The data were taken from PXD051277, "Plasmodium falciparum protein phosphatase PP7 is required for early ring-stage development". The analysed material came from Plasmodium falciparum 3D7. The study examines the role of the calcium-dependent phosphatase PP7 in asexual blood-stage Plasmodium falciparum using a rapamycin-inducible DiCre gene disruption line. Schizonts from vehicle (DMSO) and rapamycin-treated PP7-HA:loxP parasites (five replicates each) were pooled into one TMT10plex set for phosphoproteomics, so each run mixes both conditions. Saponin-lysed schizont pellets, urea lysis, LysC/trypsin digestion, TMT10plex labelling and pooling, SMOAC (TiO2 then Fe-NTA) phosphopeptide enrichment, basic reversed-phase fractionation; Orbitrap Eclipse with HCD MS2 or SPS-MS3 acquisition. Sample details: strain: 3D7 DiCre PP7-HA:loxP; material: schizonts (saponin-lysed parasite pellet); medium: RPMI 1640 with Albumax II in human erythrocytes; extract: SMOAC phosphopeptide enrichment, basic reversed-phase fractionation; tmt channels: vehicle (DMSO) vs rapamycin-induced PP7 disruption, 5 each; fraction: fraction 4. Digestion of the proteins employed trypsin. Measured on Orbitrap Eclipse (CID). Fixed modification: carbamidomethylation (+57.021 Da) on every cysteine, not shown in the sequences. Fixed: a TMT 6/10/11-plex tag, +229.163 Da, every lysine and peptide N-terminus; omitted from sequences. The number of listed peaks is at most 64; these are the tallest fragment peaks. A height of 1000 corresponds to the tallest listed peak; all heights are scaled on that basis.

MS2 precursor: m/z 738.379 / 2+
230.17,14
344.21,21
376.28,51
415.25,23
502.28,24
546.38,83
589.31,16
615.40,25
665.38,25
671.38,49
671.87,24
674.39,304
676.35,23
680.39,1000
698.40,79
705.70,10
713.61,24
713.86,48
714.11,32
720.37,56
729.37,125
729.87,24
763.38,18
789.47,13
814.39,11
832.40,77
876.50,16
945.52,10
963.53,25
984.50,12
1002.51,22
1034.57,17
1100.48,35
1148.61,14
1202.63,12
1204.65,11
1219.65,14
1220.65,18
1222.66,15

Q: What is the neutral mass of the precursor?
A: It is 1474.743 Da, since (m/z − 1.00728) × 2 gives that value.

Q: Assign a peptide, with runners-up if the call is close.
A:
1) NASSSSS(+79.97)GIK (confidence 0.98)

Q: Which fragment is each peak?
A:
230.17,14 [intact tag]
344.21,21 [b1]
376.28,51 [y1]
415.25,23 [b2]
502.28,24 [b3]
546.38,83 [y3]
589.31,16 [b4]
615.40,25 [y4-H3PO4]
665.38,25 [n/a]
671.38,49 [n/a]
671.87,24 [n/a]
674.39,304 [n/a]
676.35,23 [b5]
680.39,1000 [n/a]
698.40,79 [n/a]
705.70,10 [n/a]
713.61,24 [n/a]
713.86,48 [n/a]
714.11,32 [n/a]
720.37,56 [n/a]
729.37,125 [precursor-H2O++]
729.87,24 [precursor-NH3++]
763.38,18 [b6]
789.47,13 [y6-H3PO4]
814.39,11 [n/a]
832.40,77 [b7-H3PO4]
876.50,16 [y7-H3PO4]
945.52,10 [n/a]
963.53,25 [y8-H3PO4]
984.50,12 [n/a]
1002.51,22 [b9-H3PO4]
1034.57,17 [y9-H3PO4]
1100.48,35 [b9]
1148.61,14 [n/a]
1202.63,12 [n/a]
1204.65,11 [n/a]
1219.65,14 [n/a]
1220.65,18 [n/a]
1222.66,15 [n/a]

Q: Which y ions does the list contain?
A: y1 and y3.

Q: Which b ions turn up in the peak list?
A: b1, b2, b3, b4, b5, b6 and b9.

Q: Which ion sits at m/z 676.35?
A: m/z 676.35: b5, the first 5 residues (NASSS), charge 1+.

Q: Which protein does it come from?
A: Multidrug resistance-associated protein 1 (PF3D7_0112200, Q9U0N4), residues 253 to 262.